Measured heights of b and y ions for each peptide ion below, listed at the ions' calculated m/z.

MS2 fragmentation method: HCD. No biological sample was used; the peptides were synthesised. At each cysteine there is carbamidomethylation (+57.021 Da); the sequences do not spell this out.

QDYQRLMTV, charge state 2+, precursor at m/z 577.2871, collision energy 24
1025.508,25 <y8>
935.440,62 <b7>
910.482,50 <y7>
804.400,25 <b6>
747.418,25 <y6>
619.360,25 <y5>
518.748,50 <b8++>
468.224,25 <b7++>
402.704,25 <b6++>
350.174,12 <y3>
244.093,25 <b2>
219.134,100 <y2>
118.086,12 <y1>

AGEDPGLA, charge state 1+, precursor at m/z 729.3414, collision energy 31
640.294,42 <b7>
527.210,13 <b6>
472.240,6 <y5>
470.188,4 <b5>
373.135,13 <b4>
357.213,100 <y4>
260.160,4 <y3>
258.108,7 <b3>
203.139,8 <y2>
129.066,2 <b2>

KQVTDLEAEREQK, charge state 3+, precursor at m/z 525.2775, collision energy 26
723.365,100 <y12++>
714.360,33 <b12++>
659.336,83 <y11++>
650.331,50 <b11++>
609.802,33 <y10++>
572.304,33 <b5>
501.764,50 <y8++>
380.701,17 <y6++>

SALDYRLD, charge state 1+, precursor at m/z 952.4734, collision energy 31
819.436,10 <b7>
706.352,20 <b6>
681.320,2 <y5>
566.293,100 <y4>
550.251,3 <b5>
403.230,3 <y3>
387.187,8 <b4>
272.160,2 <b3>
247.129,2 <y2>
159.076,2 <b2>

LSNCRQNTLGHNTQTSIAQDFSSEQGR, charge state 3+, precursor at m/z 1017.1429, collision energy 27
1553.719,10 <y14>
1425.661,30 <y13>
1324.613,40 <y12>
1281.612,20 <b11>
1237.581,30 <y11>
1144.553,30 <b10>
1124.497,100 <y10>
1120.527,20 <b20++>
1087.531,40 <b9>
1063.014,10 <b19++>
1053.460,50 <y9>
998.984,20 <b18++>
981.949,20 <y18++>
974.447,20 <b8>
963.466,20 <b17++>
953.438,10 <y17++>
925.401,40 <y8>
906.924,20 <b16++>
863.408,20 <b15++>
812.884,40 <b14++>
810.374,50 <y7>
748.855,20 <b13++>
698.331,40 <b12++>
663.306,20 <y6>
641.309,40 <b11++>
576.274,10 <y5>
360.199,10 <y3>